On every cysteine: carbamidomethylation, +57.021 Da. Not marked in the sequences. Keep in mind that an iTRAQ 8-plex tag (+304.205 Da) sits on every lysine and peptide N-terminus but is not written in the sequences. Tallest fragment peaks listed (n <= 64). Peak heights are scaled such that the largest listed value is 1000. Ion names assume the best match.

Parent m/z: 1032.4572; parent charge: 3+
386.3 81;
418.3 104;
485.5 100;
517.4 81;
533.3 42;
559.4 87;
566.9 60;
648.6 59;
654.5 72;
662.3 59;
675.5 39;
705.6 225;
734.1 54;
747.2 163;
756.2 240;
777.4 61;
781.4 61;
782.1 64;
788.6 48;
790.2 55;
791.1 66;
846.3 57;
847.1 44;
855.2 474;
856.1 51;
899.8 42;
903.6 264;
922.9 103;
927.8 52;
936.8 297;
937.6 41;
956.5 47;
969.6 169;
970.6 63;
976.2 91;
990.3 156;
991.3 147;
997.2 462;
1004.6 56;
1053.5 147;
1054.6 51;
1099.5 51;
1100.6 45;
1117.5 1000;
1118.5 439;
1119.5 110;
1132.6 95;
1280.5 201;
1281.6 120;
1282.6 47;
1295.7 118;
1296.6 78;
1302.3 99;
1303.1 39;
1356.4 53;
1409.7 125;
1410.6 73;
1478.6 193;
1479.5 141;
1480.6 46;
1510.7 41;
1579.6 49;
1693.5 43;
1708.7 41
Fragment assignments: none made
Shortlist: unidentified
Precursor neutral mass: 3094.350 Da

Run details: The biological material was derived from Rattus rattus. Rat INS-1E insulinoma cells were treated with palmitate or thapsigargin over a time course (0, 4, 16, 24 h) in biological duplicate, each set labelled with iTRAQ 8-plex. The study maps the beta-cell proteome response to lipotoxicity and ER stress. Digestion protease: trypsin. The fragmentation method was CID, and the measurements were made on LTQ Orbitrap Velos. Fragment m/z values are accurate only to about 0.5.